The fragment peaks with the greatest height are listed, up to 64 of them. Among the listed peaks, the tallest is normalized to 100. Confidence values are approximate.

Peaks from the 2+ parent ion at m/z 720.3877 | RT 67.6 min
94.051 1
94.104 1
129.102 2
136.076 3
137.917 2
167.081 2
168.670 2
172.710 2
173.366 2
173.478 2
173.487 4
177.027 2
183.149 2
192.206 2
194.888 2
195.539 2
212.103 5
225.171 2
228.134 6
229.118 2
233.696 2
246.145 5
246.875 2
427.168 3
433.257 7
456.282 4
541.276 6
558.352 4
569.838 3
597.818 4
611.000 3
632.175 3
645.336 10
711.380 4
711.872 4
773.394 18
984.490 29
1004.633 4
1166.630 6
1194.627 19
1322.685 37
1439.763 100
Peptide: RLYPDQPNPLQV 99%
Modified residues: none; Precursor error: +2.8 ppm; Matched intensity: 84%; Backbone bonds with an ion: 7 of 11; Protein match: Suppressor of fused homolog (SUFU, Q9UMX1); Position in protein: 43-54; Taxon: Homo sapiens; Precursor neutral mass: 1438.761 Da
Annotation: 246.145 (y2+), 456.282 (y4+), 433.257 (b3+), 645.336 (b5+), 773.394 (b6+), 984.490 (b8+), 541.276 (b9++), 1194.627 (b10+), 597.818 (b10++), 1322.685 (b11+), 228.134 (y2-H2O+), 229.118 (y2-NH3+), 1166.630 (a10+), 711.380 (p-H2O++), 711.872 (p-NH3++), 1439.763 (p+), 212.103 (PN internal), 136.076 (imm Y)

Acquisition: Derived from Homo sapiens. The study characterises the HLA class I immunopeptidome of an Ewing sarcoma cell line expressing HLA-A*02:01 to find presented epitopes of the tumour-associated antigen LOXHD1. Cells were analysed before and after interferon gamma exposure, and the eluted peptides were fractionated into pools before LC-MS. Sample details: run type: fraction series; strain: SK-N-MC expressing HLA-A*02:01; material: cells; health: Ewing sarcoma; treatment: untreated; extract: HLA class I peptides (bb7.2 immunoprecipitation); fraction: 1. Take into account that no protease digestion was applied to these peptides. Acquired on Orbitrap Fusion.